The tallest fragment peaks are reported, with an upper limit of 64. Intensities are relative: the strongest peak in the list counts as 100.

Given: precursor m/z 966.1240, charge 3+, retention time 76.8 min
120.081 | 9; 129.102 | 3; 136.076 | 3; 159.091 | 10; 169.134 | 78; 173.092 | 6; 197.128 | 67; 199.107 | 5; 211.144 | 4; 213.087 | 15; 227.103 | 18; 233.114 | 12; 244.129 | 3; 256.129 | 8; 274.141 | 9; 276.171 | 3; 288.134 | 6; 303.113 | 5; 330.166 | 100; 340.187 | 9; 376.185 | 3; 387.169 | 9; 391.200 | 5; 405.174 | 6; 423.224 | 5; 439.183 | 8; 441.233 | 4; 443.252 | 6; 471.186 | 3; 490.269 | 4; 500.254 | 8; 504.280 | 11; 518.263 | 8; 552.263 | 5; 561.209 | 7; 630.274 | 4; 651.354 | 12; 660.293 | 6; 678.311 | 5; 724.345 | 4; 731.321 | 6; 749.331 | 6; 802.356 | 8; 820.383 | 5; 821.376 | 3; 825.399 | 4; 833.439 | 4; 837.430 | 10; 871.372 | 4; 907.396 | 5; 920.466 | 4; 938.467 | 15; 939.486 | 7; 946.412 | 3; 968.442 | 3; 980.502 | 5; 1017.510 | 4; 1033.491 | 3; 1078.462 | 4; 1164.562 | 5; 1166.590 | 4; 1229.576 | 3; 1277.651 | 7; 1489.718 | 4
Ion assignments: 233.114 (y2 +VD), 330.166 (y3 +P), 443.252 (y4 +L), 833.439 (y7 +KDF), 980.502 (y8 +F), 1166.590 (y9 +W), 173.092 (b2 +TA), 274.141 (b3 +T), 405.174 (b4 +M), 518.263 (b5 +L), 749.331 (b7 +C[+57.0215]A), 820.383 (b8 +A), 907.396 (b9 +S), 1078.462 (b11 +GN), 256.129 (b3-H2O), 387.169 (b4-H2O), 500.254 (b5-H2O), 660.293 (b6-H2O), 731.321 (b7-H2O), 802.356 (b8-H2O), 946.412 (b10-H2O), 490.269 (a5), 303.113 (int(C[+57.0215]AA)), 340.187 (int(PEI)), 376.185 (int(DFL)), 391.200 (int(FKD)), 439.183 (int(PDPE)), 441.233 (int(PEIT)), 504.280 (int(KDFL)), 552.263 (int(PDPEI)), 120.081 (imm(F)), 159.091 (imm(W))
Rank 1: TATMLC[+57.0215]AASGNPDPEITWFKDFLPVD (0.99)
Modified residues: carbamidomethylation on C6
Error: +1.5 ppm
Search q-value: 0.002
Specificity: one end was not made by the enzyme
Residues the ladder does not order: T1-A2, C6-A7, G10-N11, P12-T17, K20-F22, V25-D26

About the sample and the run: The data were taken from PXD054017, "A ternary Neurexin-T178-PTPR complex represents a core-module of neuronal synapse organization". Species listed for the study: Mus musculus and Rattus norvegicus. Protein cleavage by trypsin.